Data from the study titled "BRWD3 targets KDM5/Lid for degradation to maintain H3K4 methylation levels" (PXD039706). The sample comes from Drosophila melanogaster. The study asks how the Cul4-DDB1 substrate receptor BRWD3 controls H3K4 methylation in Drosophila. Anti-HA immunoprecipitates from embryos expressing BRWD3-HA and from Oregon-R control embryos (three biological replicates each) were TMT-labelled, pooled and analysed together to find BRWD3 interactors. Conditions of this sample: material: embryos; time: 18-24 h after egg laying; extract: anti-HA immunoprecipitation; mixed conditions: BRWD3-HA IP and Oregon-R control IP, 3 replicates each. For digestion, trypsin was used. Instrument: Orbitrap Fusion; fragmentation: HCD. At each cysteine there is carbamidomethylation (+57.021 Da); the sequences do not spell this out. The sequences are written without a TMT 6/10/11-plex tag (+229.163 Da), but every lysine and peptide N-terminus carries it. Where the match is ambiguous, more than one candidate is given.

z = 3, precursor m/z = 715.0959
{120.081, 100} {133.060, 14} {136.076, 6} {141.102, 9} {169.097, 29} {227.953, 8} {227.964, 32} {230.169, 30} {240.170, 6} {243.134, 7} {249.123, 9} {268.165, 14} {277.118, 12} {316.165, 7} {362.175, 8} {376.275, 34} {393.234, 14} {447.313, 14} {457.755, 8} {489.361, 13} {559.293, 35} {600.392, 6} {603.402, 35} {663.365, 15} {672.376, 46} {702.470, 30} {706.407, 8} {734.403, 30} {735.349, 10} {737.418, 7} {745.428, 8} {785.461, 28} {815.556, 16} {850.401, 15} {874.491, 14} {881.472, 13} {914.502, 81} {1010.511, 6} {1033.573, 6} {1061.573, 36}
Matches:
  EAEIIEFPAVLVNLK (confident)
Modified residues: only the fixed ones | Molecular formula: C95[13C]8H169N19[15N]2O27 | Monoisotopic mass: 2142.2706 Da | Mass error: -2.2 ppm | Matched intensity: 70% | Precursor neutral mass: 2142.266 Da | Residues whose order the peaks leave open: E1-E3, P8-V10
Peak annotations:
* 376.275 = y1
* 489.361 = y2
* 603.402 = y3
* 702.470 = y4
* 815.556 = y5
* 559.293 = b3
* 672.376 = b4
* 785.461 = b5
* 914.502 = b6
* 1061.573 = b7
* 1033.573 = a7
* 141.102 = internal PA-CO
* 169.097 = internal PA
* 243.134 = internal EI
* 249.123 = internal EF-CO
* 268.165 = internal PAV
* 277.118 = internal EF
* 316.165 = internal FPA
* 120.081 = imm. F
* 230.169 = cleaved tag